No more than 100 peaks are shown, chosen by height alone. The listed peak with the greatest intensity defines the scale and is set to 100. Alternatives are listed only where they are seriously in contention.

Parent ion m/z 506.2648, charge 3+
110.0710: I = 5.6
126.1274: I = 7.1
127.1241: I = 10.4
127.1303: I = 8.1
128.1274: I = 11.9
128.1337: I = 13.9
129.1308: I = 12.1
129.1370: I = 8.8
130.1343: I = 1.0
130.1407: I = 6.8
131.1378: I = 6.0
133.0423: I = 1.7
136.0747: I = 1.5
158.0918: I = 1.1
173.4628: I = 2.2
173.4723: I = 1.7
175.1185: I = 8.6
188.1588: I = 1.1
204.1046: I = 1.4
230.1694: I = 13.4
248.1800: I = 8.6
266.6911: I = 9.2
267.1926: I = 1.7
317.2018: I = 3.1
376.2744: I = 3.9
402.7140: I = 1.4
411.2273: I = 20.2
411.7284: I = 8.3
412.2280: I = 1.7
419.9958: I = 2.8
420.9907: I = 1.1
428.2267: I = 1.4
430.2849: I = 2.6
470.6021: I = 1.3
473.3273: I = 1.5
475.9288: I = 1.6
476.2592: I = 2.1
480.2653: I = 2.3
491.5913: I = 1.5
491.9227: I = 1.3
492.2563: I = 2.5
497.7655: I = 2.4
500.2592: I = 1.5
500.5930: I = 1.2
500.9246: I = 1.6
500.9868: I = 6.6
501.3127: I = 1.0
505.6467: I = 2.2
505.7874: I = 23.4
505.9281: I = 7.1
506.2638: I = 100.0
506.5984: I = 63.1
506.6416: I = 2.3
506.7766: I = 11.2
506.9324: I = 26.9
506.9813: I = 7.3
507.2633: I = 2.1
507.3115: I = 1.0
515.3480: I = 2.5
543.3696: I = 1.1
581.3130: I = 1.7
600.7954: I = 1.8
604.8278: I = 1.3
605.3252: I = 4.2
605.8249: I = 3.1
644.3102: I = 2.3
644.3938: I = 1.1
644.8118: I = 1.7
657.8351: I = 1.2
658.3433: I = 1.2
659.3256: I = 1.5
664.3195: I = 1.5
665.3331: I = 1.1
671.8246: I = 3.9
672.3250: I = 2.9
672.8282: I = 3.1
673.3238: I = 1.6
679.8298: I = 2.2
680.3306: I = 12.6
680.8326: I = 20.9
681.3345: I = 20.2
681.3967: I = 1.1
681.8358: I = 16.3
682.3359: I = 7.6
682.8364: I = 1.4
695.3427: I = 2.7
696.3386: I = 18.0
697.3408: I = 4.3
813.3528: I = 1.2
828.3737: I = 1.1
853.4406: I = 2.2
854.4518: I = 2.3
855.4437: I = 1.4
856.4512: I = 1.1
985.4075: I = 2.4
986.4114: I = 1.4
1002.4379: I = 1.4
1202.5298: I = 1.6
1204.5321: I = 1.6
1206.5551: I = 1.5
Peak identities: [(175.1185, "y1 +R"), (266.6911, "y2 2+ +K(+229.16)"), (411.2273, "y4 2+ +C(+57.02)E"), (600.7954, "y7 2+ +YTD"), (317.2018, "b1 +(+229.16)-S"), (480.2653, "b2 +Y"), (581.3130, "b3 +T"), (696.3386, "b4 +D"), (985.4075, "b6 +C(+57.02)E"), (158.0918, "y1-NH3"), (515.3480, "y2-NH3"), (644.3938, "y3-NH3"), (402.7140, "y4-NH3 2+"), (500.2592, "parent-H2O 3+"), (506.2638, "parent 3+"), (133.0423, "imm(C(cam))"), (136.0747, "imm(Y)"), (230.1694, "whole tag"), (126.1274, "reporter ion"), (127.1241, "reporter ion"), (127.1303, "reporter ion"), (128.1274, "reporter ion"), (128.1337, "reporter ion"), (129.1308, "reporter ion"), (129.1370, "reporter ion"), (130.1343, "reporter ion"), (130.1407, "reporter ion"), (131.1378, "reporter ion"), (267.1926, "y2 2+ M+1"), (411.7284, "y4 2+ M+1"), (412.2280, "y4 2+ M+2"), (500.5930, "parent-H2O 3+ M+1"), (500.9246, "parent-H2O 3+ M+2"), (506.5984, "parent 3+ M+1"), (506.9324, "parent 3+ M+2"), (507.2633, "parent 3+ M+3"), (697.3408, "b4 M+1"), (986.4114, "b6 M+1")]
Candidate: (+229.16)-SYTDC(+57.02)EK(+229.16)R
Match probability: 99%
Other candidates: none in contention
Elemental formula: C58[13C]8H107N15[15N]2O21S
Protein: DNA-directed RNA polymerase subunit beta (CTHT_0045510, G0S9E0)
Precursor neutral mass: 1515.773 Da
Order not fixed by the main ion series: C5-E6

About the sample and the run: In terms of species, the sample is from Thermochaetoides thermophila. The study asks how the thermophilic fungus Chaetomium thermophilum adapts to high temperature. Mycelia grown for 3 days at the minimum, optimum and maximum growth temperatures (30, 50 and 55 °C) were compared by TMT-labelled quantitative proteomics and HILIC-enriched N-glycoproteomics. Experimental condition: strain: CGMCC 3.17990; material: mycelium; medium: CCM medium; time: 3 days growth; temperature: 30, 50 and 55 °C mixed in one TMT set; fraction: 14. Peptides were generated by digestion with trypsin. Recorded with HCD fragmentation (instrument: Q Exactive Plus).